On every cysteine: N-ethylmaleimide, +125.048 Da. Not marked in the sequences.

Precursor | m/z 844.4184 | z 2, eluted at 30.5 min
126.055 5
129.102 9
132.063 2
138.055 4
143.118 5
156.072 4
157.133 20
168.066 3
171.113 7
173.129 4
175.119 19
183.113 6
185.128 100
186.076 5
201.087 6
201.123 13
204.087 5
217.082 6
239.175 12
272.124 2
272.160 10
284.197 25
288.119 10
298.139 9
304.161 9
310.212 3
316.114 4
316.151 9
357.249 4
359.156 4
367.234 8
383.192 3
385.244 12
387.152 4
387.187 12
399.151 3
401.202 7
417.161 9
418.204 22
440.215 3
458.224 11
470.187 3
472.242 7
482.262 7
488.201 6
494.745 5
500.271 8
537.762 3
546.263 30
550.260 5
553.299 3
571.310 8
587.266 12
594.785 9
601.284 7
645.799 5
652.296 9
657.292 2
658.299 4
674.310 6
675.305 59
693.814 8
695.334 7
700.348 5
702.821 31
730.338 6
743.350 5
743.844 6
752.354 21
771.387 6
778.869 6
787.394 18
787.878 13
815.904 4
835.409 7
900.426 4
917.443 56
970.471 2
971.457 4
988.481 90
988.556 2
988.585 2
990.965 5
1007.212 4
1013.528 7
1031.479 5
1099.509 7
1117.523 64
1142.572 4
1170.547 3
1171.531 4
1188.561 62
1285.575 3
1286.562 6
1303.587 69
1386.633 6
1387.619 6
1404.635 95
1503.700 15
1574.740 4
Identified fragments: {"143.118": "int(AV-CO)", "157.133": "a2", "171.113": "int(AV)", "173.129": "int(VT-CO)", "175.119": "y1", "183.113": "int(VT-H2O)", "185.128": "b2", "201.087": "int(AE)", "201.123": "int(VT)", "217.082": "int(TD)", "272.124": "int(AEA)", "272.160": "int(AVT)", "284.197": "b3", "288.119": "int(TDA)", "298.139": "int(VTD-H2O)", "304.161": "y2", "316.114": "int(DAE)", "316.151": "int(VTD)", "357.249": "a4", "367.234": "b4-H2O", "385.244": "b4", "387.152": "int(DAEA)", "387.187": "int(AVTD)", "417.161": "int(TDAE)", "418.204": "y3", "482.262": "b5-H2O", "494.745": "y7++", "500.271": "b5", "546.263": "y4", "550.260": "y8-H2O++", "553.299": "b6-H2O", "571.310": "b6", "594.785": "y9++", "652.296": "y10++", "657.292": "y5-H2O", "675.305": "y5", "693.814": "y11-H2O++", "700.348": "b7", "702.821": "y11++", "743.350": "y12-H2O++", "743.844": "y12-NH3++", "752.354": "y12++", "771.387": "b8", "778.869": "y13-H2O++", "787.878": "y13++", "835.409": "parent-H2O++", "917.443": "y6", "970.471": "y7-H2O", "971.457": "y7-NH3", "988.481": "y7", "1013.528": "b9", "1099.509": "y8-H2O", "1117.523": "y8", "1142.572": "b10", "1170.547": "y9-H2O", "1171.531": "y9-NH3", "1188.561": "y9", "1285.575": "y10-H2O", "1286.562": "y10-NH3", "1303.587": "y10", "1386.633": "y11-H2O", "1387.619": "y11-NH3", "1404.635": "y11", "1503.700": "y12", "1574.740": "y13"}
Likeliest peptide: IAVTDAEAK(gg)EQNER
Est. probability: 99%
Other contenders: n/a
PTMs: a diglycine remnant of ubiquitin on K9; Calculated monoisotopic mass: 1686.8173 Da; Bonds covered: 13 of 13; Protein match: E1 ubiquitin-activating enzyme (uba-1, Q27481); Measured neutral mass: 1686.822 Da

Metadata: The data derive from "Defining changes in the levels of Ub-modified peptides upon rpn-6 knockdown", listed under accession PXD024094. The sample was sourced from Caenorhabditis elegans. Experimental condition: material: whole worms; genotype: wild type; time: day 5 of adulthood; extract: diGly (K-ε-GG) peptide enrichment; treatment: vector RNAi (control). Digest: trypsin. The fragmentation method was HCD, and the measurements were made on Q Exactive HF.